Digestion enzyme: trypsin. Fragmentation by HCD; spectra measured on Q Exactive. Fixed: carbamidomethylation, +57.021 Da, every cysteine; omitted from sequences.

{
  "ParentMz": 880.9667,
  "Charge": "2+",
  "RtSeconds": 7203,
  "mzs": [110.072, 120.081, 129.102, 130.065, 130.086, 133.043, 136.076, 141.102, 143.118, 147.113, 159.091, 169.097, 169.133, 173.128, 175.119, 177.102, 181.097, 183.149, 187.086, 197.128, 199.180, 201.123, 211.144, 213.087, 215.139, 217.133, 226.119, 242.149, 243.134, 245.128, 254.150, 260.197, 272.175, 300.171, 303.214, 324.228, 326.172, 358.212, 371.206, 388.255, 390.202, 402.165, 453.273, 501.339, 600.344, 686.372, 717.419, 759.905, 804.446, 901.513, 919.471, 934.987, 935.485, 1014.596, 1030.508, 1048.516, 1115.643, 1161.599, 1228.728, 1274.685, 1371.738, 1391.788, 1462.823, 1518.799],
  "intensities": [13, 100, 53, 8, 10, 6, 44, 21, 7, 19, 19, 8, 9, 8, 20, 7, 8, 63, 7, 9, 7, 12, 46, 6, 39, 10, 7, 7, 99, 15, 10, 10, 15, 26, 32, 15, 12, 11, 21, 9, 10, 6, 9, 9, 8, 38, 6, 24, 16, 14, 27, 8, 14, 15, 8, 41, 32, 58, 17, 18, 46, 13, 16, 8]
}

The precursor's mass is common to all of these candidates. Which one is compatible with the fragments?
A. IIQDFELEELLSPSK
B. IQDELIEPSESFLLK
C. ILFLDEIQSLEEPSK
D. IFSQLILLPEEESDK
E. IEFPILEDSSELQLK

Select E (IEFPILEDSSELQLK).

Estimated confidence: high
Peak assignments:
| m/z | ion |
|---|---|
| 120.081 | imm. F |
| 129.102 | y1-H2O |
| 130.086 | y1-NH3 |
| 147.113 | y1 |
| 183.149 | int(PI-CO) |
| 211.144 | int(PI) |
| 215.139 | a2 |
| 217.133 | int(FP-CO) |
| 242.149 | int(LQ) |
| 243.134 | b2 |
| 245.128 | int(FP) |
| 260.197 | y2 |
| 324.228 | int(PIL) |
| 358.212 | int(FPI) |
| 388.255 | y3 |
| 390.202 | b3 |
| 453.273 | int(PILE) |
| 501.339 | y4 |
| 600.344 | b5 |
| 686.372 | y12^2+ |
| 717.419 | y6 |
| 759.905 | y13^2+ |
| 804.446 | y7 |
| 919.471 | y8 |
| 1030.508 | y9-H2O |
| 1048.516 | y9 |
| 1161.599 | y10 |
| 1274.685 | y11 |
| 1371.738 | y12 |
| 1518.799 | y13 |